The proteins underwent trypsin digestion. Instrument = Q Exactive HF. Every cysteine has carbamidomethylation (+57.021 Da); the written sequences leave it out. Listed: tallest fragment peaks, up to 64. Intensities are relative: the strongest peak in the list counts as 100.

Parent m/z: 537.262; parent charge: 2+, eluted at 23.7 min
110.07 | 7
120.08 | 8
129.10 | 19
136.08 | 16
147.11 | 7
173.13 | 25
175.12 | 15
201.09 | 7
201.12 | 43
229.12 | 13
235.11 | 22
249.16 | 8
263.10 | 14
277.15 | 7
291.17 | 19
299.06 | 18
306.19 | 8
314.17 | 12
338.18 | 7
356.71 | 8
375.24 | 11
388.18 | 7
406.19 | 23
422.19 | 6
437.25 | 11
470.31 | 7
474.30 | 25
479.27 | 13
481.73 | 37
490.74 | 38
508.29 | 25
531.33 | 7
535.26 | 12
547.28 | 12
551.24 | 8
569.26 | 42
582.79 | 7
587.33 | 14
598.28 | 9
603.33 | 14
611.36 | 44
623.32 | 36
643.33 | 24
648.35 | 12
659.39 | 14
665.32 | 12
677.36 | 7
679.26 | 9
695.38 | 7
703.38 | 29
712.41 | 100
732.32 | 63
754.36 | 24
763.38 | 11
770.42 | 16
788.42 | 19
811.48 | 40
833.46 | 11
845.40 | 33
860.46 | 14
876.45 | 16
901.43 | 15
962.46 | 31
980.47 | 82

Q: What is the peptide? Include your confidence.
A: DLLYYN(deam)GSK, probability 99%

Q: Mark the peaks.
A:
y1-H2O: 129.10
immonium Y: 136.08
y1: 147.11
a2: 201.12
b2: 229.12
y3: 291.17
y4-H2O: 388.18
y4: 406.19
y5-H2O: 551.24
y5: 569.26
y6: 732.32
y7: 845.40